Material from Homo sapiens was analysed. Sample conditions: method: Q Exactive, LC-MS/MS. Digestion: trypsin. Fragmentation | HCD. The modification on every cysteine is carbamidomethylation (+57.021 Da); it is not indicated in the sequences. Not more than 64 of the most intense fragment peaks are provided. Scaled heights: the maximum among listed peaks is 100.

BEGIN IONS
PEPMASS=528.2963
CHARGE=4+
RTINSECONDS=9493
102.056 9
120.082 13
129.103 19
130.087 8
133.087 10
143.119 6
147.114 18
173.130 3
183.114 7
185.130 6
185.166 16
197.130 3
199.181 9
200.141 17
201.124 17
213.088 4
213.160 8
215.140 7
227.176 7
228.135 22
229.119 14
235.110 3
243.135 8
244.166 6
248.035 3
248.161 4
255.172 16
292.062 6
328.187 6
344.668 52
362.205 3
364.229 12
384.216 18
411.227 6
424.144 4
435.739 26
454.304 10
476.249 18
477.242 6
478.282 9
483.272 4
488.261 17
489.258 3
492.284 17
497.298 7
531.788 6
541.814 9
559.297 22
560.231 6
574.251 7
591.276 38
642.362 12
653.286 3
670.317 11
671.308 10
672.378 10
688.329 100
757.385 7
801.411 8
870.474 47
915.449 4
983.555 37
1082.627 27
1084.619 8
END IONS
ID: LIRDGSIDLVINLPN[+0.9840]NNTK - 75% or LIRDGSIDLVINLPNN[+0.9840]NTK - 20%
The doubt is over which residue is modified.
Taxon: Homo sapiens
Assignments (top candidate):
| m/z | ion |
|---|---|
| 147.114 | y1 |
| 248.161 | y2 |
| 362.205 | y3 |
| 476.249 | y4 |
| 591.276 | y5 |
| 688.329 | y6 |
| 344.668 | y6(2+) |
| 801.411 | y7 |
| 915.449 | y8 |
| 227.176 | b2 |
| 642.362 | b6 |
| 870.474 | b8 |
| 435.739 | b8(2+) |
| 983.555 | b9 |
| 492.284 | b9(2+) |
| 1082.627 | b10 |
| 541.814 | b10(2+) |
| 129.103 | y1-H2O |
| 130.087 | y1-NH3 |
| 574.251 | y5-NH3 |
| 670.317 | y6-H2O |
| 671.308 | y6-NH3 |
| 483.272 | b9-H2O(2+) |
| 199.181 | a2 |
| 173.130 | internal-SI-CO |
| 183.114 | internal-SI-H2O |
| 185.166 | internal-LV-CO |
| 200.141 | internal-IN-CO |
| 201.124 | internal-SI |
| 213.088 | internal-PN[+0.9840] |
| 213.160 | internal-LV |
| 228.135 | internal-IN |
| 229.119 | internal-ID |
| 328.187 | internal-DLV |